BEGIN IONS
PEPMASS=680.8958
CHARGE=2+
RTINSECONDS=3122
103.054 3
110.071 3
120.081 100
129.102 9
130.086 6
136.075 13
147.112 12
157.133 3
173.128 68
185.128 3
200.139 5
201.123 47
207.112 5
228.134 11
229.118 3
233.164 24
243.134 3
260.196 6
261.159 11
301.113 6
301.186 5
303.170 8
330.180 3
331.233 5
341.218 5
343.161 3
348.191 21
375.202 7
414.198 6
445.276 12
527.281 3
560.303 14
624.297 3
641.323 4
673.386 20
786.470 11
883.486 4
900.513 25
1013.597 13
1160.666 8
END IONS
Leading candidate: SLFLNLLDNALK
Confidence: 0.99
Close rivals: -
Chemical formula: C63H105N15O18; Explained intensity: 90%; Bonds covered: 10 of 11; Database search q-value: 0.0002; Observed mass: 1359.777 Da; Order not shown by the fragments: S1-L2
Assignments: y1 147.112, y2 260.196, y3 331.233, y4 445.276, y5 560.303, y6 673.386, y7 786.470, y8 900.513, y9 1013.597, y10 1160.666, b2 201.123, b3 348.191, y1-H2O 129.102, y1-NH3 130.086, y8-NH3 883.486, b3-H2O 330.180, a2 173.128, int(AL-CO) 157.133, int(AL) 185.128, int(LN-CO) 200.139, int(LN) 228.134, int(LD) 229.118, int(LF-CO) 233.164, int(LF) 261.159, int(DNA) 301.113, int(LNL) 341.218, int(LDN) 343.161, int(FLN) 375.202, int(LDNA) 414.198, imm. F 120.081

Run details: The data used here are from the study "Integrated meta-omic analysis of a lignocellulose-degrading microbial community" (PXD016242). Experimental condition: organism: SEM1b microbial consortium (Ruminiclostridium thermocellum, Coprothermobacter proteolyticus, Methanothermobacter thermautotrophicus and others); material: cells from culture; medium: spruce cellulose medium; time: 18 h. The sample was digested using trypsin. Instrument and fragmentation method: Q Exactive, HCD.